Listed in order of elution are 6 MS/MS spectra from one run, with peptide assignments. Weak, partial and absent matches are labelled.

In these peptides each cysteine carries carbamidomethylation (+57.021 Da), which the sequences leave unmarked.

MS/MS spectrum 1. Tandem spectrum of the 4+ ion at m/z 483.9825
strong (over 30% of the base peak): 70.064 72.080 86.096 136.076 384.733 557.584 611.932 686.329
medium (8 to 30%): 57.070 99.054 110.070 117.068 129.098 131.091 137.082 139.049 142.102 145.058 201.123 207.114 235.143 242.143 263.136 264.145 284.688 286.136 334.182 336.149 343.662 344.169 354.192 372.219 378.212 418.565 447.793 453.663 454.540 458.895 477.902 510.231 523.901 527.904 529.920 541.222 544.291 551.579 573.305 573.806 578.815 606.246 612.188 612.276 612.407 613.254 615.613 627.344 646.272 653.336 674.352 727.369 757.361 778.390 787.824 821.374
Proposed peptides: unknown
Measured neutral mass: 1931.901 Da

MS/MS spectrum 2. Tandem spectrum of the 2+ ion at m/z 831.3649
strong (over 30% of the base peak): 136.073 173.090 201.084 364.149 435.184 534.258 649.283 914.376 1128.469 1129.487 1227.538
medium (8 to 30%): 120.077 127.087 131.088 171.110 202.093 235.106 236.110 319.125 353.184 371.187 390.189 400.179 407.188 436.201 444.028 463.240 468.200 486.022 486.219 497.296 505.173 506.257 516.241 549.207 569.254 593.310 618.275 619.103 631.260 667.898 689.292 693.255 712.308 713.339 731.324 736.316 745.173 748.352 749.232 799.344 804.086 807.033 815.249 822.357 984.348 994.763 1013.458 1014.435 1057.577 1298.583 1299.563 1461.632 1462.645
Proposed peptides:
1. AEYAVDVDSFEDSSK: 99%
Chemical formula: C71H104N16O30; Theoretical neutral mass: 1660.7104 Da; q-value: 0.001; Measured neutral mass: 1660.715 Da; Residues the ladder does not order: A1-E2, F10-E11, D12-K15
Identified fragments: 436.201 y4 | 712.308 y6 | 799.344 y7 | 400.179 y7(2+) | 914.376 y8 | 1013.458 y9 | 1128.469 y10 | 1227.538 y11 | 1298.583 y12 | 1461.632 y13 | 731.324 y13(2+) | 201.084 b2 | 364.149 b3 | 435.184 b4 | 534.258 b5 | 649.283 b6 | 748.352 b7 | 516.241 b5-H2O | 631.260 b6-H2O | 173.090 a2 | 822.357 parent-H2O(2+) | 235.106 YA internal | 136.073 immonium Y | 1462.645 y13+i

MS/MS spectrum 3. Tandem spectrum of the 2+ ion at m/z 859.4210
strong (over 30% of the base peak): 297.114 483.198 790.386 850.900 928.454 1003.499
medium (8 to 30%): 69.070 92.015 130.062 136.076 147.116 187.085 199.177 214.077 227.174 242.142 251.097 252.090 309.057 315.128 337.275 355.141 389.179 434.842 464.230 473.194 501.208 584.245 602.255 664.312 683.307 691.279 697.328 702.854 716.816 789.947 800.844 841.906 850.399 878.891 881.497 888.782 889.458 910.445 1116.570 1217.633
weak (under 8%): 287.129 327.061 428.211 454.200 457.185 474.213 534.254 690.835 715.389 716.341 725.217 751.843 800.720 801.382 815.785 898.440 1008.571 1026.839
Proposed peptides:
1. [Formyl]-GQTWTLNVPAGTSMAR: 40%
Measured neutral mass: 1716.827 Da
Identified fragments: 464.230 y4 | 790.386 y8 | 889.458 y9 | 1003.499 y10 | 1116.570 y11 | 1217.633 y12 | 315.128 b3 | 501.208 b4 | 602.255 b5 | 928.454 b8 | 297.114 b3-H2O | 483.198 b4-H2O | 584.245 b5-H2O | 697.328 b6-H2O | 910.445 b8-H2O | 850.399 parent-H2O(2+) | 850.900 parent-NH3(2+) | 389.179 TWT internal

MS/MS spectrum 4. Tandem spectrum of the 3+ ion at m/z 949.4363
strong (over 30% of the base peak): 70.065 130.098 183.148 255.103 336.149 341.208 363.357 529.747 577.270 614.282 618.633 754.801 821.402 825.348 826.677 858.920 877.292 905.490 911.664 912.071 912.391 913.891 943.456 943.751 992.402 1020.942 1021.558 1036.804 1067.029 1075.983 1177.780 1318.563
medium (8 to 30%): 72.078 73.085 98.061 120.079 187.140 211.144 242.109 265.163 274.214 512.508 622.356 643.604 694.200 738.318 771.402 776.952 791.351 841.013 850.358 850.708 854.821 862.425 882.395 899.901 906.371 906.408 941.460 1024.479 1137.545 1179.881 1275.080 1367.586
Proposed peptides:
1. LPSPMGESAVDCGSLSSLPDVSFTIGGK with a calcium ion in place of two protons (+37.947 Da); the site is not settled: 30%
Measured neutral mass: 2845.287 Da
Identified fragments: 622.356 y6 | 529.747 y10(2+) | 1024.479 y20(2+) | 1275.080 y25(2+) | 1318.563 y26(2+) | 211.144 b2 | 183.148 a2 | 943.751 parent-NH3(3+) | 70.065 immonium P | 72.078 immonium V | 120.079 immonium F

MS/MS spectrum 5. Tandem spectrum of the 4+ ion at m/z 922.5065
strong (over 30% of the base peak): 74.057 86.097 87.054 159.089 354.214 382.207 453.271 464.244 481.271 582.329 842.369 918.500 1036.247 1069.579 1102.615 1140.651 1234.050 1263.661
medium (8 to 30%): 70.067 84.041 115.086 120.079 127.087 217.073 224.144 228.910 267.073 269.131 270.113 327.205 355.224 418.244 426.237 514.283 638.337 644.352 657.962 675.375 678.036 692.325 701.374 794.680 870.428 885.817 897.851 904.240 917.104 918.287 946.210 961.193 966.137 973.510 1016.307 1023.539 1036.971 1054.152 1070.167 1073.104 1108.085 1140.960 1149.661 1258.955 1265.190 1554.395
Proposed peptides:
1. GPNLVTPQILKPDVIGPGVNILAAWSEAIGPTGLEK + a sodium ion in place of a proton (+21.982 Da) (site open): 35%
Measured neutral mass: 3685.997 Da
Identified fragments: 644.352 y6 | 701.374 y7 | 1263.661 y25(2+) | 1069.579 y31(3+) | 1102.615 y32(3+) | 382.207 b4 | 481.271 b5 | 582.329 b6 | 1073.104 b21(2+) | 464.244 b5-NH3 | 127.087 a2 | 354.214 a4 | 70.067 immonium P | 86.097 immonium L/I | 87.054 immonium N | 159.089 immonium W

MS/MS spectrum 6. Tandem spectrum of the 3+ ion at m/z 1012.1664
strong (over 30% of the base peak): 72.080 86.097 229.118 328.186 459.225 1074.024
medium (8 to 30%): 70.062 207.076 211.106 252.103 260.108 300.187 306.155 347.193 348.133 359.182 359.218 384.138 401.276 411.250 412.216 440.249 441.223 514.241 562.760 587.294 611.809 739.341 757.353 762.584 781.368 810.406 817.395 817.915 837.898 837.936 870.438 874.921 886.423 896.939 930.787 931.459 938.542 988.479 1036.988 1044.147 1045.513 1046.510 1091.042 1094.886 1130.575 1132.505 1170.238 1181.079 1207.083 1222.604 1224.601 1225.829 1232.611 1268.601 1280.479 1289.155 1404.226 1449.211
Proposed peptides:
1. [Formyl]-TVVMQSTIGDLIDPAGWAEWDKDFALK: 40%
Measured neutral mass: 3033.477 Da
Identified fragments: 1222.604 y10 | 611.809 y10(2+) | 817.395 y14(2+) | 874.921 y15(2+) | 931.459 y16(2+) | 1045.513 y18(2+) | 1074.024 y19(2+) | 1130.575 y20(2+) | 1181.079 y21(2+) | 1224.601 y22(2+) | 229.118 b2 | 328.186 b3 | 459.225 b4 | 587.294 b5 | 1036.988 y18-NH3(2+) | 211.106 b2-H2O | 441.223 b4-H2O | 757.353 b7-H2O | 870.438 b8-H2O | 300.187 a3 | 260.108 MQ internal | 72.080 immonium V | 86.097 immonium L/I

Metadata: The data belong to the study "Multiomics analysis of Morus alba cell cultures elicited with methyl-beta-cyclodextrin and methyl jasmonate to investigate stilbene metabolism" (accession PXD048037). Sample: Morus alba. Experimental condition: material: suspension culture cells; extract: total protein, phenol extraction, tryptic digest; treatment: control (unelicited); time: 72 h. Digest: trypsin. Fragment spectra were generated by CID and measured on 6550 iFunnel Q-TOF LC/MS.